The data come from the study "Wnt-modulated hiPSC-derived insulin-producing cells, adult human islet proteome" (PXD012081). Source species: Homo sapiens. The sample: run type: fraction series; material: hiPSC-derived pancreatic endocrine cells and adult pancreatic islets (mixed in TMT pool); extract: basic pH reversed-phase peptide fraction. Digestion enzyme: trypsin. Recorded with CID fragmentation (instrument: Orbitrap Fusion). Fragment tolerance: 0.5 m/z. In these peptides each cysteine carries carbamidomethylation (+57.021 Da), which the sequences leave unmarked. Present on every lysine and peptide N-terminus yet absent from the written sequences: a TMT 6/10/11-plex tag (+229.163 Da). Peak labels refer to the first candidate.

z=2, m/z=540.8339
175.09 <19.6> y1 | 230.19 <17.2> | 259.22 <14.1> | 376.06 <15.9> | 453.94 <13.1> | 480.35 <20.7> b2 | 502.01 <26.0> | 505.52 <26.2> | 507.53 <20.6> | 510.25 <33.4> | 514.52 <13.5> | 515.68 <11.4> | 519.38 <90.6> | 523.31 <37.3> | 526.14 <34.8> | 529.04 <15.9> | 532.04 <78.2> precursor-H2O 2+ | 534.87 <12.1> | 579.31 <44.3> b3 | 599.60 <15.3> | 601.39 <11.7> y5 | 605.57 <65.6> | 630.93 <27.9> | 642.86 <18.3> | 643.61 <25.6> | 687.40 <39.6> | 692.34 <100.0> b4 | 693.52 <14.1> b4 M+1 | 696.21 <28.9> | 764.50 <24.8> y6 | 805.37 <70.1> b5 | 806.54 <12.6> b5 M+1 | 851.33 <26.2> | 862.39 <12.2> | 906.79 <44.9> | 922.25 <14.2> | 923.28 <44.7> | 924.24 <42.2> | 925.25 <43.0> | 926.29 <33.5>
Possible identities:
1) SYVLLTR (0.99)
Modifications: only the fixed ones
Calculated mass: 1079.6542 Da
Mass error: -0.9 ppm
Bond coverage: 6 of 6
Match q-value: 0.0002
Order not shown by the fragments: none